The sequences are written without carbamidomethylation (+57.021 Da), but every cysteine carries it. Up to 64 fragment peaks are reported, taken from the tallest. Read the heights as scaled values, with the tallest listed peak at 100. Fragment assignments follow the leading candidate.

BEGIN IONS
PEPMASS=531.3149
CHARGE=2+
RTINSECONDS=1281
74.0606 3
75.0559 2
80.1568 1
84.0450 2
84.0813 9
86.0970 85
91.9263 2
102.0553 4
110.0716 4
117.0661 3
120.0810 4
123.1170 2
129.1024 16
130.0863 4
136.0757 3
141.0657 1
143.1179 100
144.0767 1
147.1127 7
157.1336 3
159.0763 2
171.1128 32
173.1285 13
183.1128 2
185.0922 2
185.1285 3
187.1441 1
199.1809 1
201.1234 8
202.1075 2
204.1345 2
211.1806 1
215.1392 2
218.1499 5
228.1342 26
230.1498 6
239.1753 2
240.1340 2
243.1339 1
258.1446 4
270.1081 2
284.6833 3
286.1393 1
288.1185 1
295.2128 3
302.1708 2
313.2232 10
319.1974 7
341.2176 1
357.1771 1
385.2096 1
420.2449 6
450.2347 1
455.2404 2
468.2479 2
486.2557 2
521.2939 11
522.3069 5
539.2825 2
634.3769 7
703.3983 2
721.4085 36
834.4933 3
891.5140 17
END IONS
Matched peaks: y(1)+ +K 147.1127, y(2)+ +A 218.1499, y(3)+ +T 319.1974, y(4)+ +T 420.2449, y(5)+ +T 521.2939, y(6)+ +I 634.3769, y(7)+ +S 721.4085, y(8)+ +I 834.4933, y(9)+ +G 891.5140, b(2)+ +GL 171.1128, b(3)+ +G 228.1342, b(4)+ +I 341.2176, y(1)-H2O+ 129.1024, y(1)-NH3+ 130.0863, y(2)-NH3+ 201.1234, y(3)-NH3+ 302.1708, y(7)-H2O+ 703.3983, a(2)+ 143.1179, a(4)+ 313.2232, prec-H2O++ 522.3069, int. IT-CO 187.1441, int. IT 215.1392, int. GIS-H2O 240.1340, int. GIS 258.1446, immonium T 74.0606, immonium K-NH3 84.0813, immonium L/I 86.0970
Proposed sequence: GLGISITTTAK - near certain
Precursor mass error: +2.3 ppm
Matched intensity: 82%
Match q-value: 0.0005
From protein: Large ribosomal subunit protein uL5 (rplE, B5Y976)
Protein positions: 150-160
Species: Coprothermobacter proteolyticus
Neutral mass: 1060.615 Da
Order taken from the database: G1-L2

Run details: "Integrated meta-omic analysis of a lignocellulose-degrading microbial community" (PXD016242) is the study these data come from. Sample details: organism: SEM1b microbial consortium (Ruminiclostridium thermocellum, Coprothermobacter proteolyticus, Methanothermobacter thermautotrophicus and others); material: cells from culture; medium: spruce cellulose medium; time: 13 h. The enzyme used for digestion was trypsin. Peptides were fragmented with HCD and the spectra were recorded on Q Exactive.